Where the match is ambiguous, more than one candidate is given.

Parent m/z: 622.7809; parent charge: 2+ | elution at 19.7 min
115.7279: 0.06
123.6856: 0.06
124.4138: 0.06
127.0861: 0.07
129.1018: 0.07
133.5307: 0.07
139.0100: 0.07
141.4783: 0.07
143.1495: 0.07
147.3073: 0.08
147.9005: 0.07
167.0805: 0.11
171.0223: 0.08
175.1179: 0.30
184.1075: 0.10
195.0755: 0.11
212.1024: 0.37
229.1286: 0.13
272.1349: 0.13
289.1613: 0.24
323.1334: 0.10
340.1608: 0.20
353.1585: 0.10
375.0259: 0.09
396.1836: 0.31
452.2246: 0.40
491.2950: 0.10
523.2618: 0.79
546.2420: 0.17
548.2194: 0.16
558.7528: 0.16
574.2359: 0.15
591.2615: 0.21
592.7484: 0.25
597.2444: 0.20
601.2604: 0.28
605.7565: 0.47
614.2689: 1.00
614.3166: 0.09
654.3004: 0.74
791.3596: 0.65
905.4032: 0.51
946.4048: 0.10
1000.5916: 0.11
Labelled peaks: y1 = 175.12 | y2 = 289.16 | y3 = 452.22 | y4 = 523.26 | y5 = 654.30 | y6 = 791.36 | y6^2 = 396.18 | y7 = 905.40 | b2 = 212.10 | b3 = 340.16 | b5 = 591.26 | y2-NH3 = 272.13 | b2-NH3 = 195.08 | b3-NH3 = 323.13 | b5-NH3 = 574.24 | a1 = 127.09 | a2 = 184.11 | precursor-NH3^2 = 614.27
Putative IDs:
1. [Delta:H(2)C(2)]-QGQNHMAYNR: 55%
Measured neutral mass: 1243.547 Da

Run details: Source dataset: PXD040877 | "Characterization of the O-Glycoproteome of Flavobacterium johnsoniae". The sample was prepared from Flavobacterium johnsoniae UW101. Conditions of this sample: strain: UW101; extract: SDS-PAGE gel bands, trypsin digest. Protease for the digest: trypsin. MS used: Orbitrap Fusion Lumos.